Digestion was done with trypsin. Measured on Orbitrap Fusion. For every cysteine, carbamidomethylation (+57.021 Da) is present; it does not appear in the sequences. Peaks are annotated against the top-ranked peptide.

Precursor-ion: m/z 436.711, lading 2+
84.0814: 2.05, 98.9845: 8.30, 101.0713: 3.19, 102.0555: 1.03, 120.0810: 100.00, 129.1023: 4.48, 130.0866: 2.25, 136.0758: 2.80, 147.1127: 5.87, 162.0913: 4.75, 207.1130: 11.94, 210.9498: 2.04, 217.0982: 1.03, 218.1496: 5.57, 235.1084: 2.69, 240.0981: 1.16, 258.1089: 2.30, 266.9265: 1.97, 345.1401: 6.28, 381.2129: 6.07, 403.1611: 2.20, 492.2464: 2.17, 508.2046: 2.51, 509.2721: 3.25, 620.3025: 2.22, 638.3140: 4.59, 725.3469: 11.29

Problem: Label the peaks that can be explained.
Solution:
- 84.0814: immonium K-NH3
- 101.0713: immonium Q
- 102.0555: immonium E
- 120.0810: immonium F
- 129.1023: y1-H2O
- 130.0866: y1-NH3
- 136.0758: immonium Y
- 147.1127: y1
- 207.1130: a2
- 217.0982: b2-H2O
- 218.1496: y2
- 235.1084: b2
- 240.0981: int(EQ-H2O)
- 258.1089: int(EQ)
- 345.1401: int(SEQ)
- 381.2129: y3
- 492.2464: y4-NH3
- 508.2046: int(SEQY)
- 509.2721: y4
- 620.3025: y5-H2O
- 638.3140: y5
- 725.3469: y6

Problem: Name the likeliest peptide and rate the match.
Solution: FSEQYAK
Estimated confidence: 0.99

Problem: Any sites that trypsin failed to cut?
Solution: The peptide contains none.

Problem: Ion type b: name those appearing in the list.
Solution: b2.

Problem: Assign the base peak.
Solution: The peak at m/z 120.0810 comes from immonium F, that is, the immonium ion of phenylalanine.